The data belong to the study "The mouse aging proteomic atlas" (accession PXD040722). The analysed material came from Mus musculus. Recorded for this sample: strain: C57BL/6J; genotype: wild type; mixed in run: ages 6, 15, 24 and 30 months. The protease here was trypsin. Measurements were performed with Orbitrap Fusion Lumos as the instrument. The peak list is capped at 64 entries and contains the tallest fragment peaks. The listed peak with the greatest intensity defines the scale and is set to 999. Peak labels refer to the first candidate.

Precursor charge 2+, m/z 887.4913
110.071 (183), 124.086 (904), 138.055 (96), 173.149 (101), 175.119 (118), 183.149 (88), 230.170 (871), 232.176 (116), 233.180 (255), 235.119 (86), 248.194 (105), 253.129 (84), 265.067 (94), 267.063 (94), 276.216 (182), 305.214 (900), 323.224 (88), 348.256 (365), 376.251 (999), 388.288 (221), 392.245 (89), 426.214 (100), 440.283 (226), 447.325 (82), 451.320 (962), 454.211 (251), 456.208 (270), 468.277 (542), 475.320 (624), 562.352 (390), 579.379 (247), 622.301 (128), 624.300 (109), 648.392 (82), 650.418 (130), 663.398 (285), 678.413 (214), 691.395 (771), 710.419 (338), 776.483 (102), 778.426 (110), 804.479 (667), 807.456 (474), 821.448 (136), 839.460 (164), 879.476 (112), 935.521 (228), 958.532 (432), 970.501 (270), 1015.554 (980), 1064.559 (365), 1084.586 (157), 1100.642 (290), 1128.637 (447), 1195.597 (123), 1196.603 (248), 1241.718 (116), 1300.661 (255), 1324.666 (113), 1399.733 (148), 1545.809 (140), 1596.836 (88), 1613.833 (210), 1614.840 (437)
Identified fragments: 305.21 is intact tag, 348.26 is a1, 376.25 is b1, 447.33 is a2, 451.32 is y1, 475.32 is b2, 562.35 is b3, 579.38 is y2, 663.40 is a4, 691.40 is b4, 710.42 is y3, 776.48 is a5, 804.48 is b5, 821.45 is y4-H2O, 839.46 is y4, 935.52 is b6, 970.50 is y5, 1064.56 is b7, 1195.60 is b8
Call: [+304.2071]-AVSEIMEMQK[+304.2071]
Estimated probability: 0.99
Calculated monoisotopic mass: 1772.9662 Da
Precursor mass error: +1.1 ppm
Matched intensity: 43%
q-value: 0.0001
Residues the ladder does not order: none